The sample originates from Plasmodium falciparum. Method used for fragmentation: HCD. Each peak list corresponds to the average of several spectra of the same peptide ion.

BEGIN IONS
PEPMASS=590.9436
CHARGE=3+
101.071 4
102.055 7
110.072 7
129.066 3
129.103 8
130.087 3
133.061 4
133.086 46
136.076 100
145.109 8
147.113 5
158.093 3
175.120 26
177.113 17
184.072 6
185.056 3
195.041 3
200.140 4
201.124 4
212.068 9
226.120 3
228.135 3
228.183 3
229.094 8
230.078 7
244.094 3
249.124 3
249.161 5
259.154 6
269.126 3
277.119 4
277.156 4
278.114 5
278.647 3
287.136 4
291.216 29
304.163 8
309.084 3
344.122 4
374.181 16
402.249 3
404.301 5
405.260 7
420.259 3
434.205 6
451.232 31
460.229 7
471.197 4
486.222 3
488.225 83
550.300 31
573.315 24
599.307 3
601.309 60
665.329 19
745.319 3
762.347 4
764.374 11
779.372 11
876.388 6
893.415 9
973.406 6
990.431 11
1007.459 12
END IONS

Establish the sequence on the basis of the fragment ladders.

The neutral mass of the precursor (m/z 590.9436, 3+) is 1769.809 Da.

The y series goes from the C-terminus, and its starting value is water plus a proton (19.018):
y1 175.120: +156.102 = R
y2 304.163: +129.043 = E
y3 451.232: +147.069 = F
y4 550.300: +99.068 = V
y5 665.329: +115.029 = D
y6 779.372: +114.043 = N
y7 893.415: +114.043 = N
y8 1007.459: +114.044 = N
Last y ion to whole peptide (MH+): 763.36 = an unread stretch

b series, N-terminal end first, starting from the mass of a proton (1.007):
b1 259.154: +258.147 = N with the terminal +144.10
b2 374.181: +115.027 = D
b3 488.225: +114.044 = N
b4 601.309: +113.084 = L/I
b5 764.374: +163.065 = Y

Calculated mass 1769.809 Da; matched peptide [iTRAQ4plex]-NDNIYNNNDVFER. Telling L from I takes more than these masses.

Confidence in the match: near certain
Ions assigned: 136.076 [immonium Y], 488.225 [b3], 601.309 [b4], 451.232 [y3], 550.300 [y4], 175.120 [y1], 573.315 [a4], 665.329 [y5], 374.181 [b2], 1007.459 [y8], 779.372 [y6], 990.431 [y8-NH3], 764.374 [b5], 893.415 [y7], 229.094 [internal-NN], 304.163 [y2], 145.109 [whole tag], 102.055 [immonium E], 230.078 [internal-DN], 460.229 [a3], 876.388 [y7-NH3], 259.154 [b1], 434.205 [y3-NH3], 249.161 [internal-IY-CO], 278.114 [internal-YN], 277.119 [internal-FE], 471.197 [b3-NH3], 762.347 [y6-NH3], 277.156 [internal-IY], 200.140 [internal-NI-CO], 287.136 [y2-NH3], 344.122 [internal-NND], 249.124 [internal-FE-CO], 158.093 [y1-NH3], 228.135 [internal-NI], 226.120 [y3 2+]